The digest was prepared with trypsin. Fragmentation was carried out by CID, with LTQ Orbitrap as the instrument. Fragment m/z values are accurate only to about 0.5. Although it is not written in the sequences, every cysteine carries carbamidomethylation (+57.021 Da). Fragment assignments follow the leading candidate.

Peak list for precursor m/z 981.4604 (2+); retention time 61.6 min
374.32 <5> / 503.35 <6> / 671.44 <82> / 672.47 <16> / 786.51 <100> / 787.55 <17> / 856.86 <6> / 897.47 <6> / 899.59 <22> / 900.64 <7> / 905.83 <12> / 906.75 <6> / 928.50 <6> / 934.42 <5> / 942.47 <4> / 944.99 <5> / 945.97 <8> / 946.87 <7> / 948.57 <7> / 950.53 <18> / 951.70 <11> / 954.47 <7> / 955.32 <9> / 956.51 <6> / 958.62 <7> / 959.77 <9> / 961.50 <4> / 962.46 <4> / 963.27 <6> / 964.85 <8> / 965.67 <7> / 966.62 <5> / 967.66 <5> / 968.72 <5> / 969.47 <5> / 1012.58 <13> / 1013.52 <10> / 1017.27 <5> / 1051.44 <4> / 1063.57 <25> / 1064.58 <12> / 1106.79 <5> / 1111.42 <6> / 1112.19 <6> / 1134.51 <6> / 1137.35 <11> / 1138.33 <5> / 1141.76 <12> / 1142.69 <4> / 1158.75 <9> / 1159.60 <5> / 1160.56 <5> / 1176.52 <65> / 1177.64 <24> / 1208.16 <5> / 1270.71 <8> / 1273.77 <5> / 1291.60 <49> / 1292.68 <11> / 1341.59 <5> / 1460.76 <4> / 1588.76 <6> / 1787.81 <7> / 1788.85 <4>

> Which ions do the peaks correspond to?
mz,ion
374.32,y3+
503.35,y4+
671.44,y6+
786.51,y7+
899.59,y8+
1012.58,y9+
1141.76,y10+
1270.71,y11+
945.97,y17++
950.53,b9+
1063.57,b10+
1176.52,b11+
1291.60,b12+
1588.76,b15+
1787.81,b17+
1158.75,b11-H2O+
1273.77,b12-H2O+
672.47,y6+ 13C
787.55,y7+ 13C
900.64,y8+ 13C
951.70,b9+ 13C
1013.52,y9+ 13C
1064.58,b10+ 13C
1142.69,y10+ 13C
1159.60,b11-H2O+ 13C
1177.64,b11+ 13C
1292.68,b12+ 13C
1788.85,b17+ 13C

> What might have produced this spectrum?
AYADEAAEELLDPAEAQR, probability 0.99

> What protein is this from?
Plexin-D1 (Plxnd1, Q3UH93), residues 1147 to 1164.

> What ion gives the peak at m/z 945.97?
The ion y17++ accounts for m/z 945.97: the last 17 residues (YADEAAEELLDPAEAQR), charge 2+.

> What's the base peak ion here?
For m/z 786.51, the assignment is y7+: the last 7 residues (DPAEAQR), charge 1+.

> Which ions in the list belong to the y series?
y3, y4, y6, y7, y8, y9, y10, y11 and y17.